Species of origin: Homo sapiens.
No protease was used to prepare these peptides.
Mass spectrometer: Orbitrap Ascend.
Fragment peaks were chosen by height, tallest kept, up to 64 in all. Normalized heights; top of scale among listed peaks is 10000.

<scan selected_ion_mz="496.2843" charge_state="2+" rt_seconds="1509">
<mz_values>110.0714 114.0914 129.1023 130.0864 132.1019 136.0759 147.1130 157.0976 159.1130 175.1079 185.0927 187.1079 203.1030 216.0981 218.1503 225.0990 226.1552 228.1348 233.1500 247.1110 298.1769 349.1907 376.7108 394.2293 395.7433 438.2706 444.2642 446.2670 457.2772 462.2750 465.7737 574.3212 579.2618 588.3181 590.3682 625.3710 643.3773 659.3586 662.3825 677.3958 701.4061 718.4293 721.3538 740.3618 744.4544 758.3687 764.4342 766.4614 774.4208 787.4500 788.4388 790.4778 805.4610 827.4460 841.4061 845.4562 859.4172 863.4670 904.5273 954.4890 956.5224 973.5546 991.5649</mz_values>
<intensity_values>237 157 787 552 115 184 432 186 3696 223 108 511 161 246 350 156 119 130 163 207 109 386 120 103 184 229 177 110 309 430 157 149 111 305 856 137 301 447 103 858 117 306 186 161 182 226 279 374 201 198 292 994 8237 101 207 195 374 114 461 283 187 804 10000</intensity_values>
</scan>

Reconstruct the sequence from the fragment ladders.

At charge 2+, a precursor m/z of 496.2843 gives a neutral mass of 990.554 Da.

The y ions, taken from the C-terminus, build up from water plus a proton (19.018):
y1 147.1130: +128.0952 = K
y2 218.1503: +71.0373 = A
y3 349.1907: +131.0404 = M
y4 462.2750: +113.0843 = L/I
y5 590.3682: +128.0932 = K
y6 718.4293: +128.0611 = Q
y7 805.4610: +87.0317 = S
y8 904.5273: +99.0663 = V
MH+ minus the last y ion: 87.03 = S

b series from the N-terminal end, starting value H+ (1.007):
b2 187.1079: +186.1006 = possibly S + V (order not shown)
b ion 643.3773: +456.2694 = a gap (residues unknown)
b ion 774.4208: +131.0435 = M
b ion 845.4562: +71.0354 = A
MH+ - H2O - last b ion: 128.09 = K

With a calculated mass of 990.553 Da, SVSQKLMAK is the matched peptide. The steps do not tell L from I, so the letters chosen there are not shown by the ladders.

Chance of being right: 0.99
Ions assigned: 991.5649 = precursor, 805.4610 = y7, 159.1130 = a2, 590.3682 = y5, 129.1023 = y1-H2O, 130.0864 = y1-NH3, 187.1079 = b2, 904.5273 = y8, 147.1130 = y1, 462.2750 = y4, 349.1907 = y3, 218.1503 = y2, 457.2772 = internal SQKL, 718.4293 = y6, 643.3773 = b6, 788.4388 = y7-NH3, 216.0981 = internal SQ, 774.4208 = b7, 787.4500 = y7-H2O, 845.4562 = b8, 444.2642 = y4-H2O, 625.3710 = b6-H2O, 701.4061 = y6-NH3, 394.2293 = y7-H2O(2+), 827.4460 = b8-H2O